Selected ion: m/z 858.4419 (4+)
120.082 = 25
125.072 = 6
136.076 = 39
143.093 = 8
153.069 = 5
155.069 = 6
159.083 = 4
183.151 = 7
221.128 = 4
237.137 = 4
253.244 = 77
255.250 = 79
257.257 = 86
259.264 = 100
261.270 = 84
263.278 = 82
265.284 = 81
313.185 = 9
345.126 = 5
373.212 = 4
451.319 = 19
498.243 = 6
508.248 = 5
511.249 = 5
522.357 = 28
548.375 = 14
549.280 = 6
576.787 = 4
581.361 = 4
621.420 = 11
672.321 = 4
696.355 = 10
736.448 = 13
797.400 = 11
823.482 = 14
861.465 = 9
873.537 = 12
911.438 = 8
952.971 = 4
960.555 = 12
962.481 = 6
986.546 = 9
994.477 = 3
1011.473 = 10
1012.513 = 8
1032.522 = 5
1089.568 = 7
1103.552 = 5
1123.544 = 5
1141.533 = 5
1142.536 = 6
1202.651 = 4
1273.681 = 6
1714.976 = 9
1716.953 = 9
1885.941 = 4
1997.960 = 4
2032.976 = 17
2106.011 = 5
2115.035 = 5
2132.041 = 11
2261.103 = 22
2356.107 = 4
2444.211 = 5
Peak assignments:
* 451.319 = y1
* 522.357 = y2
* 621.420 = y3
* 736.448 = y4
* 823.482 = y5
* 986.546 = y6
* 549.280 = b2
* 696.355 = b3
* 797.400 = b4
* 911.438 = b5
* 2032.976 = b12
* 2132.041 = b13
* 2261.103 = b14
* 994.477 = b6-H2O
* 1885.941 = b11-H2O
* 2115.035 = b13-NH3
* 861.465 = int PSDK[TMTpro]E
* 120.082 = immonium F
* 136.076 = immonium Y
Sequence: [TMTpro]-DEFTNTC[Carbamidomethyl]PSDK[TMTpro]EVEIAYSDVAK[TMTpro] [99%]
Monoisotopic mass: 3429.7432 Da
Precursor mass error: -1.4 ppm
Bonds covered: 13 of 21
Order taken from the database: D1-E2, T6-E12, I15-A16

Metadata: The specimen is from Cricetulus griseus. Sample details: run type: fraction series; strain: CHO-K1 GS; material: cells; extract: tryptic peptides, high pH reversed-phase fraction; fraction: fraction 2. The sample was digested using trypsin. The experiment used timsTOF Pro as its mass spectrometer.